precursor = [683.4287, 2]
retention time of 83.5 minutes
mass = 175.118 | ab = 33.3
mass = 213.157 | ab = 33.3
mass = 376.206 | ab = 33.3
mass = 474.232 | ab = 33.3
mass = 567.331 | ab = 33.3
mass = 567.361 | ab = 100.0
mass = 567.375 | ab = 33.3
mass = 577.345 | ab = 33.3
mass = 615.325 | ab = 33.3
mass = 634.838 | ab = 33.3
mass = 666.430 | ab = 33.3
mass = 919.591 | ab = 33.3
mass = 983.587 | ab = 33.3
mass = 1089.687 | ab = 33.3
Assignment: VLGLGLM(ox)VPVVPR - probable, 90%
Formula: C63H112N16O15S
Mass error: +15.7 ppm
Cleavages seen: 5 of 12
Organism: Chlamydomonas reinhardtii
Precursor neutral mass: 1364.843 Da
Assignments: 175.118 = y1, 213.157 = b2, 567.361 = y5, 577.345 = y11^2, 666.430 = y6, 983.587 = y9

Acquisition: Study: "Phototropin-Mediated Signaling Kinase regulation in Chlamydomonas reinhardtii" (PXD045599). The sample was taken from Chlamydomonas reinhardtii. Digestion protease: trypsin. The mass spectrometer was TripleTOF 5600.